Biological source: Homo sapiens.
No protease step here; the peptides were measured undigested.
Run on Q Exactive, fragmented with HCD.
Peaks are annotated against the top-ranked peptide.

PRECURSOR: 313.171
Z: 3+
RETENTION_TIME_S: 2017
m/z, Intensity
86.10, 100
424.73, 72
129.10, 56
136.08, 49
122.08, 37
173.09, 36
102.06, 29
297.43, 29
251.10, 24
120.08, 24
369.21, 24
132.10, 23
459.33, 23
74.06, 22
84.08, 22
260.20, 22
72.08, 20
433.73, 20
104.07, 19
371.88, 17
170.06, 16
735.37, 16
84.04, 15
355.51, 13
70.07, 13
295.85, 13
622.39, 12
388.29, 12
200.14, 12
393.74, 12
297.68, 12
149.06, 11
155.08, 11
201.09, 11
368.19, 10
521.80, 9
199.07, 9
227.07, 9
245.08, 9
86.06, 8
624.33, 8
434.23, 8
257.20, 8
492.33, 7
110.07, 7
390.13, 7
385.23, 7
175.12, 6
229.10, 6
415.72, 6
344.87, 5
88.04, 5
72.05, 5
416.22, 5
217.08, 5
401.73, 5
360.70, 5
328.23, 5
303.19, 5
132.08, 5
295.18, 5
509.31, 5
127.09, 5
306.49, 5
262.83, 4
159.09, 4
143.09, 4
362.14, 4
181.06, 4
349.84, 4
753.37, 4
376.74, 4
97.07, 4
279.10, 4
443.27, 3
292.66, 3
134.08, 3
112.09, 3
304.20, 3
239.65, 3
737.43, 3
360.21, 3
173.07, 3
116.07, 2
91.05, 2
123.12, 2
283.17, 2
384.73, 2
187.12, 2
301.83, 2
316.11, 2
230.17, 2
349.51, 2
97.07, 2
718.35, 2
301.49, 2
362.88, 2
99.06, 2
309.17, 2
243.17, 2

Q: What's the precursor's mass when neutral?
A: By the relation M = (m/z − 1.00728) × 3, M is 936.491 Da.

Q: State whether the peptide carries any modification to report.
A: Nope.

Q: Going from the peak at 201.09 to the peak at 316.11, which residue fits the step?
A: Peak-to-peak difference 115.02; matches aspartate (D), residue mass 115.03.

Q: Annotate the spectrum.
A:
  132.10 y1
  260.20 y2
  388.29 y3
  459.33 y4
  230.17 y4++
  622.39 y5
  737.43 y6
  369.21 y6++
  433.73 y7++
  201.09 b2
  316.11 b3
  243.17 y2-NH3
  303.19 y5-NH3++
  360.21 y6-H2O++
  360.70 y6-NH3++
  424.73 y7-H2O++
  173.09 a2
  328.23 AKK internal
  84.04 imm(E-H2O)
  84.08 imm(K-NH3)
  86.10 imm(L/I)
  88.04 imm(D)
  102.06 imm(E)
  136.08 imm(Y)

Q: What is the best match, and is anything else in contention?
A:
1. AEDYAKKL	0.99

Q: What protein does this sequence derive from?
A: 6-phosphogluconolactonase (PGLS, O95336), residues 123 to 130.